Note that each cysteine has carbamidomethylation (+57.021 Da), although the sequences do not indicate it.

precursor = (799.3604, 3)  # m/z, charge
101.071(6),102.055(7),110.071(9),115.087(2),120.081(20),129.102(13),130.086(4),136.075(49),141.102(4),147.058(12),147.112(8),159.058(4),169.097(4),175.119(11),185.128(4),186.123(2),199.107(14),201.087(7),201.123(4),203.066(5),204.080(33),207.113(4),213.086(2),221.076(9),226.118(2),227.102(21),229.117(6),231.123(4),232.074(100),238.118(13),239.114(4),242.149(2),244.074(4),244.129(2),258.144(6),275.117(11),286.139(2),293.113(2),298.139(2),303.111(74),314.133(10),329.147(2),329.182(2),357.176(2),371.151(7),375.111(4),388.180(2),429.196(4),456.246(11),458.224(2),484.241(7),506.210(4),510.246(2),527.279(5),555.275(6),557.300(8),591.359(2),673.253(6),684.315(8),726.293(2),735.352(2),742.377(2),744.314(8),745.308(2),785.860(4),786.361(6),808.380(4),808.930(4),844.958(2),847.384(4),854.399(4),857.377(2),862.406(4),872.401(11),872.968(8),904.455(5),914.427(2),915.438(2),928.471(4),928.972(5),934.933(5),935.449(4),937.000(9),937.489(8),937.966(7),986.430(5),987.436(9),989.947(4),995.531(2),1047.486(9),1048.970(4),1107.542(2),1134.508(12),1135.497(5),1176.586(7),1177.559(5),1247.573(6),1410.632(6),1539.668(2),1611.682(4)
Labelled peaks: y2 (221.076), y5 (506.210), y7 (744.314), y8 (872.401), y9 (987.436), y10 (1134.508), y11 (1247.573), y12 (1410.632), y13 (1539.668), y15++ (862.406), y19++ (1047.486), b2 (232.074), b3 (303.111), b7 (673.253), b8 (786.361), b9 (857.377), b10 (986.430), y2-H2O (203.066), y4-H2O (375.111), y7-H2O (726.293), y8-H2O (854.399), y18-H2O++ (989.947), a1 (147.058), a2 (204.080), a3 (275.117), int(AP-CO) (141.102), int(AP) (169.097), int(LA) (185.128), int(PE-CO) (199.107), int(AE) (201.087), int(GAP) (226.118), int(PE) (227.102), int(HT) (239.114), int(GLA) (242.149), int(DK) (244.129), int(SGL) (258.144), int(LGD) (286.139), int(EY) (293.113), int(APE) (298.139), int(PES) (314.133), int(SGLA) (329.182), int(PESGL) (484.241), int(PESGLA) (555.275), immonium E (102.055), immonium H (110.071), immonium F (120.081), immonium Y (136.075)
First choice: [+43.0058]-MGAPESGLAEYLFDKHTLGDSD
Conf.: 99%
Modified residues: carbamylation on the N-terminus
Formula: C103H154N26O38S
Explained intensity: 68%
Source protein: Ferritin heavy chain (FTH1, P02794)
Protein positions: 159-180
Residues the ladder does not order: M1-G2, P4-G7, H16-T17, L18-D20, S21-D22

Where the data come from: The sample originates from Homo sapiens. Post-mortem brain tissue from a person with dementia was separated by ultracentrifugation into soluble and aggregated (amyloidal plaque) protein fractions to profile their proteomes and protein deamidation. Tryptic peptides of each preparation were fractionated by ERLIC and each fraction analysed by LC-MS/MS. Fragmentation technique: HCD.